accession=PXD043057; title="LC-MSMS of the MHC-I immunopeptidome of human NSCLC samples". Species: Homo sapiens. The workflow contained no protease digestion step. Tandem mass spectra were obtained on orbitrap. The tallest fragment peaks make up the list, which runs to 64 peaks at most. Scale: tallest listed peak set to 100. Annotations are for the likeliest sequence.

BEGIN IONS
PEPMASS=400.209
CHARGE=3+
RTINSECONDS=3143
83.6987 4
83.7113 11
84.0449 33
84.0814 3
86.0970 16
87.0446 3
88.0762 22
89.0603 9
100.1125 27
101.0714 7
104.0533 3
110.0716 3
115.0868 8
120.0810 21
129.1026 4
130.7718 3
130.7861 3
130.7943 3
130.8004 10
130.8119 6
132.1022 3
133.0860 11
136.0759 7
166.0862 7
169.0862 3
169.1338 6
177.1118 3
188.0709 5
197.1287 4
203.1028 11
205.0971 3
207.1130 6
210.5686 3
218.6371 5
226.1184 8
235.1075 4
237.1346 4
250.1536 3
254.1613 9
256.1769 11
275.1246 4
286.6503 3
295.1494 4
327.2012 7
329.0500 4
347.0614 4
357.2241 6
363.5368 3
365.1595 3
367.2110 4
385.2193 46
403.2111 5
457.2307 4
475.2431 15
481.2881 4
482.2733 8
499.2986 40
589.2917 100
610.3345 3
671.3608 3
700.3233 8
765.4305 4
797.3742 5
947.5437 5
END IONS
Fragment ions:
589.2917	y(4)
385.2193	b(3)
84.0449	imm. E-18
120.0810	b(2)-17^2
256.1769	b(2)
700.3233	y(5)-17
482.2733	b(4)
101.0714	imm. Q
357.2241	a(3)
797.3742	y(6)-17
367.2110	b(3)-18
295.1494	y(4)^2
610.3345	b(5)
205.0971	y(1)
104.0533	imm. M
Best candidate: RVEPQPRMW - almost certain, 98%
Elemental formula: C53H83N17O13S
Calculated mass: 1197.6077 Da
Backbone bonds with an ion: 5 of 8
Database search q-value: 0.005
Protein: Junctional cadherin 5-associated protein (JCAD, Q9P266)
Location: 889-897
Order not shown by the fragments: R1-V2, P6-M8